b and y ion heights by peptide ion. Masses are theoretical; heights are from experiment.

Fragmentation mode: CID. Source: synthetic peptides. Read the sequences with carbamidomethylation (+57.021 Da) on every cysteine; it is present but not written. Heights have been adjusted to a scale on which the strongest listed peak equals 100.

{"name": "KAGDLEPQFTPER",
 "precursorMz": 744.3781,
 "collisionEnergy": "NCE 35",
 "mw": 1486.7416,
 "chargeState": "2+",
 "masses": [257.161, 372.188, 401.214, 485.272, 502.262, 614.314, 649.330, 680.331, 711.367, 777.389, 839.426, 874.442, 986.494, 1003.484, 1087.542, 1116.568, 1231.595, 1288.617, 1313.637, 1359.654],
 "heights": [1, 11, 10, 5, 9, 31, 5, 1, 2, 2, 3, 100, 7, 19, 9, 27, 3, 14, 5, 14],
 "label": ["b_3+", "b_4+", "y_3+", "b_5+", "y_4+", "b_6+", "y_5+", "y_12++", "b_7+", "y_6+", "b_8+", "y_7+", "b_9+", "y_8+", "b_10+", "y_9+", "y_10+", "y_11+", "b_12+", "y_12+"]}

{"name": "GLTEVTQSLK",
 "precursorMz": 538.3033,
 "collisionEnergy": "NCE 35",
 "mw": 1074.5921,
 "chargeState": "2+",
 "masses": [171.113, 260.197, 272.160, 347.229, 401.203, 402.727, 453.251, 475.287, 500.271, 509.793, 576.335, 601.319, 675.404, 729.378, 804.446, 816.410, 905.494, 929.494],
 "heights": [4, 4, 11, 26, 8, 2, 100, 22, 32, 1, 63, 15, 43, 17, 30, 5, 34, 16],
 "label": ["b_2+", "y_2+", "b_3+", "y_3+", "b_4+", "y_7++", "y_8++", "y_4+", "b_5+", "y_9++", "y_5+", "b_6+", "y_6+", "b_7+", "y_7+", "b_8+", "y_8+", "b_9+"]}

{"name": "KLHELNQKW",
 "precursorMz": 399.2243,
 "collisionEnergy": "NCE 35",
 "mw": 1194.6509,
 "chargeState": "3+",
 "masses": [205.097, 254.648, 288.150, 311.190, 333.192, 344.692, 368.211, 379.245, 432.240, 461.251, 477.743, 496.288, 508.288, 534.285, 575.294, 621.372, 688.378, 863.473],
 "heights": [47, 12, 47, 76, 18, 18, 18, 35, 6, 24, 18, 88, 18, 47, 100, 6, 18, 6],
 "label": ["y_1+", "b_4++", "y_4++", "b_5++", "y_2+", "y_5++", "b_6++", "b_3+", "b_7++", "y_3+", "y_7++", "b_8++", "b_4+", "y_8++", "y_4+", "b_5+", "y_5+", "b_7+"]}

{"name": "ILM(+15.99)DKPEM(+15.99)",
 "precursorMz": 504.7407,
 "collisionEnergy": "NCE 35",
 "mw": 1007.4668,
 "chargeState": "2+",
 "masses": [166.053, 227.175, 260.625, 374.211, 392.149, 422.218, 448.199, 489.238, 520.244, 617.333, 635.271, 782.306, 843.428, 895.390],
 "heights": [3, 24, 1, 6, 33, 1, 40, 4, 5, 6, 30, 100, 7, 6],
 "label": ["y_1+", "b_2+", "y_4++", "b_3+", "y_3+", "b_7++", "y_7++", "b_4+", "y_4+", "b_5+", "y_5+", "y_6+", "b_7+", "y_7+"]}

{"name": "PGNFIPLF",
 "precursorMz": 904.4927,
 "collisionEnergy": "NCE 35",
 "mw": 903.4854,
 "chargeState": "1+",
 "masses": [269.124, 376.223, 416.193, 489.307, 529.277, 626.330, 739.414],
 "heights": [8, 10, 26, 4, 100, 6, 27],
 "label": ["b_3+", "y_3+", "b_4+", "y_4+", "b_5+", "b_6+", "b_7+"]}

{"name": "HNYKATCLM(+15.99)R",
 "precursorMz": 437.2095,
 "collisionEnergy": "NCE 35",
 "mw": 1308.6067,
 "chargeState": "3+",
 "masses": [252.109, 307.656, 322.154, 348.662, 358.180, 415.172, 448.228, 529.760, 543.267, 586.781, 595.269, 696.317, 767.354],
 "heights": [24, 12, 12, 6, 12, 12, 12, 24, 12, 100, 24, 18, 18],
 "label": ["b_2+", "b_5++", "y_2+", "y_5++", "b_6++", "b_3+", "y_7++", "y_8++", "b_4+", "y_9++", "y_4+", "y_5+", "y_6+"]}

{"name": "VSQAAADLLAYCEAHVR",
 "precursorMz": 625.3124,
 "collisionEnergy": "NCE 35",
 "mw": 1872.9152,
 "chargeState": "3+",
 "masses": [187.108, 315.166, 386.203, 411.246, 457.241, 467.714, 503.232, 528.278, 559.774, 616.316, 673.830, 709.348, 744.867, 771.357, 780.385, 844.415, 887.931, 934.420, 1005.457],
 "heights": [2, 3, 7, 2, 4, 3, 5, 2, 5, 8, 16, 42, 38, 2, 100, 73, 39, 2, 1],
 "label": ["b_2+", "b_3+", "b_4+", "y_3+", "b_5+", "y_7++", "y_8++", "b_6+", "y_9++", "y_10++", "y_11++", "y_12++", "y_13++", "y_6+", "y_14++", "y_15++", "y_16++", "y_7+", "y_8+"]}

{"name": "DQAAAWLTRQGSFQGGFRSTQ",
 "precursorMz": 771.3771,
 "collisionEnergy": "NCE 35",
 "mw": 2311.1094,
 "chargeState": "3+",
 "masses": [244.093, 248.124, 315.130, 335.156, 386.167, 440.717, 457.204, 491.257, 507.262, 514.251, 557.767, 571.291, 586.278, 599.802, 638.326, 643.283, 650.307, 695.347, 716.852, 728.358, 752.369, 756.367, 778.882, 780.881, 809.392, 835.424, 837.903, 857.415, 880.427, 911.437, 928.464, 963.982, 989.488, 999.501, 1013.516, 1027.496, 1033.004, 1035.019, 1083.527, 1099.048, 1114.528, 1141.575, 1171.549, 1198.596, 1285.628, 1299.608, 1432.697],
 "heights": [7, 1, 7, 4, 9, 9, 7, 15, 5, 8, 8, 9, 9, 9, 10, 28, 21, 23, 21, 33, 98, 30, 13, 9, 25, 36, 19, 10, 29, 23, 67, 55, 50, 36, 18, 17, 37, 55, 100, 2, 5, 10, 7, 5, 6, 5, 4],
 "label": ["b_2+", "y_2+", "b_3+", "y_3+", "b_4+", "y_8++", "b_5+", "y_4+", "b_9++", "y_9++", "y_10++", "b_10++", "y_11++", "b_11++", "y_5+", "b_6+", "y_12++", "y_6+", "b_13++", "y_13++", "y_7+", "b_7+", "y_14++", "b_14++", "b_15++", "y_15++", "b_16++", "b_8+", "y_8+", "b_17++", "y_16++", "y_17++", "b_18++", "y_18++", "b_9+", "y_9+", "b_19++", "y_19++", "b_20++", "y_20++", "y_10+", "b_10+", "y_11+", "b_11+", "b_12+", "y_12+", "b_13+"]}

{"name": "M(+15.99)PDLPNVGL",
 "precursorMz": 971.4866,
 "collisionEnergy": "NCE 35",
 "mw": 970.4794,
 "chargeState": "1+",
 "masses": [360.122, 473.206, 499.287, 570.259, 612.372, 684.302, 727.398, 783.371, 824.451, 840.392],
 "heights": [1, 32, 90, 2, 36, 10, 5, 100, 2, 20],
 "label": ["b_3+", "b_4+", "y_5+", "b_5+", "y_6+", "b_6+", "y_7+", "b_7+", "y_8+", "b_8+"]}

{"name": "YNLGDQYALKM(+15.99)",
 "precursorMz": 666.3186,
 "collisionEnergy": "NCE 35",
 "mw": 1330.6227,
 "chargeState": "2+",
 "masses": [278.114, 294.148, 391.198, 407.232, 448.219, 478.269, 527.766, 563.246, 583.796, 584.787, 641.333, 691.305, 769.391, 854.368, 884.418, 925.405, 941.440, 1038.489, 1054.524, 1166.584, 1168.567],
 "heights": [49, 65, 17, 30, 4, 29, 34, 18, 3, 12, 28, 10, 27, 13, 20, 15, 100, 57, 78, 53, 4],
 "label": ["b_2+", "y_2+", "b_3+", "y_3+", "b_4+", "y_4+", "y_9++", "b_5+", "b_10++", "y_10++", "y_5+", "b_6+", "y_6+", "b_7+", "y_7+", "b_8+", "y_8+", "b_9+", "y_9+", "b_10+", "y_10+"]}

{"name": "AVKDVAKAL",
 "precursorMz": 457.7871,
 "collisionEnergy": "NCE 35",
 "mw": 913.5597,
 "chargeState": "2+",
 "masses": [132.102, 171.113, 203.139, 299.208, 331.234, 356.721, 372.734, 392.240, 402.271, 414.235, 422.269, 501.340, 513.303, 584.340, 616.366, 712.435, 744.461, 783.472],
 "heights": [2, 5, 12, 4, 7, 4, 100, 30, 13, 18, 13, 14, 10, 13, 44, 21, 22, 3],
 "label": ["y_1+", "b_2+", "y_2+", "b_3+", "y_3+", "b_7++", "y_7++", "b_8++", "y_4+", "b_4+", "y_8++", "y_5+", "b_5+", "b_6+", "y_6+", "b_7+", "y_7+", "b_8+"]}

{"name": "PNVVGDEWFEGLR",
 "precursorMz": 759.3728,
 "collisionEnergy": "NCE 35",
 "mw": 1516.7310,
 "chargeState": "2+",
 "masses": [212.103, 311.171, 345.224, 410.240, 467.261, 474.267, 582.288, 604.291, 621.336, 653.825, 711.331, 807.415, 897.410, 936.457, 1044.479, 1051.484, 1108.506, 1173.521, 1207.574, 1306.643, 1343.627, 1420.686],
 "heights": [2, 28, 7, 14, 3, 9, 16, 2, 17, 2, 8, 23, 4, 29, 3, 17, 100, 5, 58, 17, 4, 3],
 "label": ["b_2+", "b_3+", "y_3+", "b_4+", "b_5+", "y_4+", "b_6+", "y_10++", "y_5+", "y_11++", "b_7+", "y_6+", "b_8+", "y_7+", "b_9+", "y_8+", "y_9+", "b_10+", "y_10+", "y_11+", "b_12+", "y_12+"]}

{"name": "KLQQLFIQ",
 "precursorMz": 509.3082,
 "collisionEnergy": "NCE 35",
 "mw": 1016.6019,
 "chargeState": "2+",
 "masses": [147.076, 242.186, 260.160, 370.245, 379.732, 407.229, 436.274, 498.303, 520.313, 611.388, 648.372, 758.456, 776.430, 871.540],
 "heights": [13, 4, 43, 14, 6, 36, 10, 12, 10, 49, 14, 68, 4, 100],
 "label": ["y_1+", "b_2+", "y_2+", "b_3+", "b_6++", "y_3+", "b_7++", "b_4+", "y_4+", "b_5+", "y_5+", "b_6+", "y_6+", "b_7+"]}

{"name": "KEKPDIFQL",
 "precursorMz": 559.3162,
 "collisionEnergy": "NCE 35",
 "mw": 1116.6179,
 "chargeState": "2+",
 "masses": [242.150, 258.145, 260.160, 386.240, 407.229, 429.740, 430.747, 483.293, 493.769, 495.269, 520.313, 598.320, 711.404, 732.393, 858.472, 860.488, 986.531, 989.530],
 "heights": [22, 8, 13, 25, 17, 6, 2, 2, 100, 1, 8, 19, 41, 36, 54, 14, 4, 22],
 "label": ["b_4++", "b_2+", "y_2+", "b_3+", "y_3+", "b_7++", "y_7++", "b_4+", "b_8++", "y_8++", "y_4+", "b_5+", "b_6+", "y_6+", "b_7+", "y_7+", "b_8+", "y_8+"]}